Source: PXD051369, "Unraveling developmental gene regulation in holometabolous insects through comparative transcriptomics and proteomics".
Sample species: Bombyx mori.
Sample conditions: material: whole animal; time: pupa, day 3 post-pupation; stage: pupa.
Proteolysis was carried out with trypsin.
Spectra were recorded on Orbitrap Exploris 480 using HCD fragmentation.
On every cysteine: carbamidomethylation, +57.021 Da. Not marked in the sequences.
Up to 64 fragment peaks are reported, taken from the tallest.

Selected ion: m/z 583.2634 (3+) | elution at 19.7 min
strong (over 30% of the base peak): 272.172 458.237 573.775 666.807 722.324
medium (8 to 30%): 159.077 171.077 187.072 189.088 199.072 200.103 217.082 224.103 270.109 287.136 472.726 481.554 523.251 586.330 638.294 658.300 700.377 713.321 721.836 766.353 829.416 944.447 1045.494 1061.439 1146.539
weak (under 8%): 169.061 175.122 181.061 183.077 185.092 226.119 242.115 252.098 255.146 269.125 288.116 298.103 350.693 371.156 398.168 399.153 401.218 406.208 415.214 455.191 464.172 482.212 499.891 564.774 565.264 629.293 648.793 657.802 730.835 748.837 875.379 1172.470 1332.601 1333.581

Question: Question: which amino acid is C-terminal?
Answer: That is arginine (R).

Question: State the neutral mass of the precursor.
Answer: The value is 1746.768 Da, the product of (m/z − 1.00728) and 3.

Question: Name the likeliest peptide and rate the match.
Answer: ESAQGETTDENKGEPR - secure

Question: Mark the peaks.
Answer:
175.122: y1
272.172: y2
401.218: y3
458.237: y4
586.330: y5
700.377: y6
350.693: y6++
829.416: y7
415.214: y7++
944.447: y8
472.726: y8++
1045.494: y9
523.251: y9++
1146.539: y10
573.775: y10++
638.294: y11++
1332.601: y12
666.807: y12++
730.835: y13++
766.353: y14++
217.082: b2
288.116: b3
255.146: y2-NH3
406.208: y7-H2O++
564.774: y10-H2O++
565.264: y10-NH3++
629.293: y11-H2O++
657.802: y12-H2O++
658.300: y12-NH3++
721.836: y13-H2O++
722.324: y13-NH3++
199.072: b2-H2O
270.109: b3-H2O
398.168: b4-H2O
399.153: b4-NH3
455.191: b5-H2O
189.088: a2
159.077: internal SA
169.061: internal GE-H2O
187.072: internal GE
200.103: internal AQ
269.125: internal SAQ-H2O
287.136: internal SAQ

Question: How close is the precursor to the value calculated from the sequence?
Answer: m/z (calc) = 583.2625; error = +1.6 ppm.

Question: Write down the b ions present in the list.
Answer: b2 and b3.

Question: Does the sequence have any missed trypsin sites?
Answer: 1 skipped, after K12.

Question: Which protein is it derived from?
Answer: Rab proteins geranylgeranyltransferase component A (101740100, A0A8R1WKF3), residues 85 to 100.